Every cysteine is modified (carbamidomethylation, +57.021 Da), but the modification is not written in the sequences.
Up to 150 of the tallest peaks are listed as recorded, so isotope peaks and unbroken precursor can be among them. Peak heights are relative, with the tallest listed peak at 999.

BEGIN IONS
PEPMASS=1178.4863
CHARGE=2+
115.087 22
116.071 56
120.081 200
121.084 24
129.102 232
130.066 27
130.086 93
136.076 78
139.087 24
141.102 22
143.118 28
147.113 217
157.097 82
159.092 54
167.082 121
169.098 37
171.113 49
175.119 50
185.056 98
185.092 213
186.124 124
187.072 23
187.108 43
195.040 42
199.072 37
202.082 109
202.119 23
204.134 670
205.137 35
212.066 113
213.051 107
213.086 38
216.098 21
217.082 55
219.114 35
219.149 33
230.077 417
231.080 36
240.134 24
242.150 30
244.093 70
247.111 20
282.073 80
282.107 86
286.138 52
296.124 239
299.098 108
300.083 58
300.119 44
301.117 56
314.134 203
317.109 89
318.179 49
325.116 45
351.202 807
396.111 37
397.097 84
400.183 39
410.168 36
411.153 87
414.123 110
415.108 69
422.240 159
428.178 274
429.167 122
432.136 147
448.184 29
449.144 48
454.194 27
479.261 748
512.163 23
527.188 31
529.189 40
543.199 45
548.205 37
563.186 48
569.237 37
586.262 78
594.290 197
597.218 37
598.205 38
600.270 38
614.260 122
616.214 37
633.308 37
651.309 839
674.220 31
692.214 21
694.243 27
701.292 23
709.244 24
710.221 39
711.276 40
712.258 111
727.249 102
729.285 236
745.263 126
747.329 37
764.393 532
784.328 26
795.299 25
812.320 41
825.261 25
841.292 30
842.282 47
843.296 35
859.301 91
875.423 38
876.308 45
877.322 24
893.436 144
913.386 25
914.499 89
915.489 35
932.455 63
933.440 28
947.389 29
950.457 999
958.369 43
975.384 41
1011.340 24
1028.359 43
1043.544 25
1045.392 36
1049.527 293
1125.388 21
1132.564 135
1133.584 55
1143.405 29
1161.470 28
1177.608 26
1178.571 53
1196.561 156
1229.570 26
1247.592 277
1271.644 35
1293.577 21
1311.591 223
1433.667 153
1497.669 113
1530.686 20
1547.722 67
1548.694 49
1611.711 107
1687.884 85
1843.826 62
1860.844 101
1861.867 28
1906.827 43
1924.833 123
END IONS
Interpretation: DNSDPSENWDM[Oxidation]VGELGDGAFGK
Match probability: 99%
Competing matches: none found
Calculated monoisotopic mass: 2354.9597 Da
Backbone bonds with an ion: 19 of 21
From protein: Serine/threonine-protein kinase 10 isoform X1 (LOC118278555, A0A9R0F5H2)
Position in protein: 30-51
Organism: Spodoptera frugiperda
Observed mass: 2354.958 Da
Order not fixed by the main ion series: D1-N2, S6-E7
Marked peaks: 120.081: imm. F, 121.084: imm. F 13C, 129.102: y1-H2O, 130.086: y1-NH3, 143.118: internal LG-CO, 147.113: y1, 157.097: internal VG, 159.092: imm. W, 167.082: internal PS-H2O, 171.113: internal LG, 185.092: internal PS, 186.124: y2-H2O, 187.072: internal GE, 187.108: y2-NH3, 199.072: internal SE-H2O, 202.082: a2, 204.134: y2, 205.137: y2 13C, 212.066: b2-H2O, 213.051: b2-NH3, 213.086: internal DP, 216.098: internal EN-CO, 217.082: internal SE, 219.114: internal AF, 230.077: b2, 231.080: b2 13C, 244.093: internal EN, 247.111: internal M[Oxidation]V, 282.107: internal SDP-H2O, 286.138: internal VGE, 296.124: internal PSE-H2O, 299.098: b3-H2O, 300.083: b3-NH3, 300.119: internal SDP, 314.134: internal PSE, 317.109: b3, 351.202: y3, 414.123: b4-H2O, 415.108: b4-NH3, 422.240: y4, 428.178: internal PSEN, 432.136: b4, 479.261: y5, 512.163: b5-NH3, 529.189: b5, 594.290: y6, 598.205: b6-H2O, 614.260: internal PSENW, 651.309: y7, 727.249: b7-H2O, 729.285: internal PSENWD, 745.263: b7, 764.393: y8, 841.292: b8-H2O, 842.282: b8-NH3, 859.301: b8, 875.423: y9-H2O, 893.436: y9, 932.455: y10-H2O, 950.457: y10, 1028.359: b9-NH3, 1045.392: b9, 1049.527: y11, 1132.564: y12-CH4SO, 1196.561: y12, 1247.592: y13-CH4SO, 1293.577: y13-H2O, 1311.591: y13, 1433.667: y14-CH4SO, 1497.669: y14, 1547.722: y15-CH4SO, 1611.711: y15, 1860.844: y18-CH4SO, 1906.827: y18-H2O, 1924.833: y18

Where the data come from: The study covers Spodoptera frugiperda and Trichoplusia ni. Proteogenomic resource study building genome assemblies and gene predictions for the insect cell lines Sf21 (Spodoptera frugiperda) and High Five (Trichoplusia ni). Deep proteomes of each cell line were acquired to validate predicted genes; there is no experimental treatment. Experimental condition: strain: Sf21; material: cells; extract: tryptic peptides, high pH reversed-phase prefractionated; method: MaxQuant Andromeda peak list, HCD FTMS. The peptides result from digestion with trypsin. Charge deconvolution was applied to those fragments whose charge was readable.